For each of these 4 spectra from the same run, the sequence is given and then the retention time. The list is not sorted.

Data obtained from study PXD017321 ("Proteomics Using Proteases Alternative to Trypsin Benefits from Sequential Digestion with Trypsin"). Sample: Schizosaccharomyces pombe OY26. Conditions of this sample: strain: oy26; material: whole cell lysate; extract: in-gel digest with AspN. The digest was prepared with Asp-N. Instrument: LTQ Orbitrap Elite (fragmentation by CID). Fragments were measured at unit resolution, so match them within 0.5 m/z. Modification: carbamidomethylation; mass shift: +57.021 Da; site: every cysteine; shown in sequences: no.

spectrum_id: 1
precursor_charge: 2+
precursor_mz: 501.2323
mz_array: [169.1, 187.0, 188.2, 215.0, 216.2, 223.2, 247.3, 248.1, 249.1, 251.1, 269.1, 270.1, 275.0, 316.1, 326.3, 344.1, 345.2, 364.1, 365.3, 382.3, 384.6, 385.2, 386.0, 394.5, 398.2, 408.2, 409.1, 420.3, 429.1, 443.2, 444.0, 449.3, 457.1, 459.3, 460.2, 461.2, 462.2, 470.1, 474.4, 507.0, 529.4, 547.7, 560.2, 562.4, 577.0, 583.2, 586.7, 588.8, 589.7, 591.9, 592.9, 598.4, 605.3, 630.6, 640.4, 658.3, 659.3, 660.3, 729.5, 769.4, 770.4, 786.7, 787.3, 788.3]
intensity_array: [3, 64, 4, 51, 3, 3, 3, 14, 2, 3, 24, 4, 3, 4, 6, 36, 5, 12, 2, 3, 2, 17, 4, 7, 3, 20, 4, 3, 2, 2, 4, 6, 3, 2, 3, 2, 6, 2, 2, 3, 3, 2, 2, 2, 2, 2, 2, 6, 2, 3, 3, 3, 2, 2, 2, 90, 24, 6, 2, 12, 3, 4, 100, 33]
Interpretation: DVEYPEHI
ID confidence: 0.99
Could also be: none
Fragment matches:
a(2) 187.0
b(2) 215.0
y(4)++ 248.1
y(2)-H2O 251.1
y(2) 269.1
a(3) 316.1
b(3) 344.1
y(6)-H2O++ 385.2
y(3) 398.2
y(5) 658.3
y(5) M+1 659.3
y(6)-H2O 769.4
y(6)-H2O M+1 770.4
y(6) 787.3
y(6) M+1 788.3
tR = 67.3 min

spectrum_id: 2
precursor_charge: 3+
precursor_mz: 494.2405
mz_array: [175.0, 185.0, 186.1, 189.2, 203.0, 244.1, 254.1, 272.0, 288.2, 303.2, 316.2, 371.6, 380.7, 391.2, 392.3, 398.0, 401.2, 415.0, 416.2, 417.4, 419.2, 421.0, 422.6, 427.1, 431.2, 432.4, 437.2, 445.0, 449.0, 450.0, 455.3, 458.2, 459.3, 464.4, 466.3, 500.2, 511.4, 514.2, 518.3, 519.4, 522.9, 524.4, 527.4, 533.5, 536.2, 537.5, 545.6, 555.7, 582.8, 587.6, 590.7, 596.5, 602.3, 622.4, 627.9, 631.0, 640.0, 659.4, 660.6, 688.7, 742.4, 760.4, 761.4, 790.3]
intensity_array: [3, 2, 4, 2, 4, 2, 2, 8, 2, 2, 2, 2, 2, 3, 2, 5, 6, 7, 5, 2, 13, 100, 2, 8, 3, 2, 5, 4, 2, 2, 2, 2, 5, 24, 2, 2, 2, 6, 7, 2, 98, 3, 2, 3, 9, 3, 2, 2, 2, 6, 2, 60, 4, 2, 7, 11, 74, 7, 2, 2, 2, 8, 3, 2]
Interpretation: DSSFVGKTGGEIFH
ID confidence: 0.99
Could also be: none
Fragment matches:
b(2) 203.0
b(3)-H2O 272.0
y(2) 303.2
b(4)-H2O 419.2
y(12)+++ 427.1
b(4) 437.2
y(9)-H2O++ 464.4
y(10)++ 522.9
b(5) 536.2
y(11)++ 596.5
y(5) 602.3
y(12)-H2O++ 631.0
y(12)++ 640.0
y(6) 659.4
y(7) 760.4
y(7) M+1 761.4
tR = 71.5 min

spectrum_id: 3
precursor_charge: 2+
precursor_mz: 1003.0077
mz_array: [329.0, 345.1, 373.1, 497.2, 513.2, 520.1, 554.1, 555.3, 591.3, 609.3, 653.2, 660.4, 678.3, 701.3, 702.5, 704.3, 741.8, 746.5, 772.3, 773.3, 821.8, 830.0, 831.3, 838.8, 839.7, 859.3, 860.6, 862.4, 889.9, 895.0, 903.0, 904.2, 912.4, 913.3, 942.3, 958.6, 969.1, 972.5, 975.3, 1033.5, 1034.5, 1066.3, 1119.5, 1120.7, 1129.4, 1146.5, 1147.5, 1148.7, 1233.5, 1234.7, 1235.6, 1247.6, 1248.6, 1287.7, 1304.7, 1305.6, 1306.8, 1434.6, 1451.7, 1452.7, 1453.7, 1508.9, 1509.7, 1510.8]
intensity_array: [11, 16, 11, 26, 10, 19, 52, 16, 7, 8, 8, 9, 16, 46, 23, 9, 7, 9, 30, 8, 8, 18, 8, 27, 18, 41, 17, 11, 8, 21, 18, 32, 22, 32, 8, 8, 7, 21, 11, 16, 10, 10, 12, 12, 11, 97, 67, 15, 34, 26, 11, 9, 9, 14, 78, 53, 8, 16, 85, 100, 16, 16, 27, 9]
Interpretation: DTLLNSNKFLSAFGPAFY
ID confidence: 0.99
Could also be: none
Fragment matches:
y(2) 329.0
y(4) 497.2
y(5) 554.1
y(5) M+1 555.3
y(6) 701.3
y(6) M+1 702.5
y(7) 772.3
y(7) M+1 773.3
y(8) 859.3
y(16)++ 895.0
b(17)++ 912.4
y(9) 972.5
b(9) 1033.5
b(9) M+1 1034.5
y(10) 1119.5
b(10) 1146.5
b(10) M+1 1147.5
b(11) 1233.5
b(11) M+1 1234.7
y(11) 1247.6
y(11) M+1 1248.6
b(12)-NH3 1287.7
b(12) 1304.7
b(12) M+1 1305.6
b(13)-NH3 1434.6
b(13) 1451.7
tR = 124.0 min

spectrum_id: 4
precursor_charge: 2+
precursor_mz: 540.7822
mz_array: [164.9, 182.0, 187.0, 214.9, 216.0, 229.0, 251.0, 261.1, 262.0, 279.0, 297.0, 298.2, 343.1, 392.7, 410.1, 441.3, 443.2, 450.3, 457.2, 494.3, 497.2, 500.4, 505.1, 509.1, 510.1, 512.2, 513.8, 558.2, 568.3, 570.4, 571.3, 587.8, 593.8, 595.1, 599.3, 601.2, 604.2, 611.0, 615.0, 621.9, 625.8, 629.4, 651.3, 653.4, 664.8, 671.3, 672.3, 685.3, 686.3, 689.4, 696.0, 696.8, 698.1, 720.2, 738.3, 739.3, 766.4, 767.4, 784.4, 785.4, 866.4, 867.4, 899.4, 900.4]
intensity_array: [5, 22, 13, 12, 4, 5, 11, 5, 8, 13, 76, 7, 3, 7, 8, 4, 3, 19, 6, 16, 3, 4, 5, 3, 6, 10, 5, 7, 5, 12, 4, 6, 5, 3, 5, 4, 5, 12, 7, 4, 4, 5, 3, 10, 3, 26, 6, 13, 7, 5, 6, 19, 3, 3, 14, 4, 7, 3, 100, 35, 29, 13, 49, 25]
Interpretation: DVKGGTLIDY
ID confidence: 0.99
Could also be: none
Fragment matches:
y(1) 182.0
a(2) 187.0
b(2) 214.9
y(2)-H2O 279.0
y(2) 297.0
b(3) 343.1
y(3) 410.1
b(9)++ 450.3
b(5) 457.2
b(6) 558.2
b(7) 671.3
b(7) M+1 672.3
y(7)-H2O 720.2
y(7) 738.3
y(7) M+1 739.3
b(8)-H2O 766.4
b(8) 784.4
b(8) M+1 785.4
y(8) 866.4
y(8) M+1 867.4
b(9) 899.4
b(9) M+1 900.4
tR = 75.0 min